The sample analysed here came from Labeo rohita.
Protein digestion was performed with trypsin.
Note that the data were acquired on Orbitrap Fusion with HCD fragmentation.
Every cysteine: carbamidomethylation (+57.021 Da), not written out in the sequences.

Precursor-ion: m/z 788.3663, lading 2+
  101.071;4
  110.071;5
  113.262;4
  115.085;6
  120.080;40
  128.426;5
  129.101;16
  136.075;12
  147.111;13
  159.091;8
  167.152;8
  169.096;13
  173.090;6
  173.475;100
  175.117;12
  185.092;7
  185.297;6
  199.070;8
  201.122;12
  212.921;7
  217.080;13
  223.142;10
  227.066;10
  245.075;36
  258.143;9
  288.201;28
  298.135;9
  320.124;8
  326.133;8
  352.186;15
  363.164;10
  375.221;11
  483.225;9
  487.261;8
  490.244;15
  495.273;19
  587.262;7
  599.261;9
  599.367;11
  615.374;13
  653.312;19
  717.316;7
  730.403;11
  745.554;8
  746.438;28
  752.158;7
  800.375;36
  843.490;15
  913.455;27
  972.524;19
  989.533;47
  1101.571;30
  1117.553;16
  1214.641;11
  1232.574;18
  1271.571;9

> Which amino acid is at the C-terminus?
Lysine, K.

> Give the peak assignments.
120.080	imm(F)
129.101	y1-18
136.075	imm(Y)
147.111	y1
217.080	a2
227.066	b2-18
245.075	b2
258.143	y2-18
320.124	int. DGF
326.133	b3-18
375.221	y3
490.244	y4
653.312	y5
800.375	y6
913.455	y7
1117.553	y9
1232.574	y10

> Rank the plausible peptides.
1. EDVDGFLFYDVEK - very high

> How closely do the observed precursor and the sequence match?
The expected m/z is 788.3643, making the error +2.5 ppm.

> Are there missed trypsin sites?
No missed sites.

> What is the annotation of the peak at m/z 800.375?
Assignment for m/z 800.375: y6, i.e. the last 6 residues (FYDVEK), charge 1+.

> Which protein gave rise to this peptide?
Calmodulin (ROHU_020553, A0A498N206), residues 231 to 243 (other genes whose proteins hold it: 1).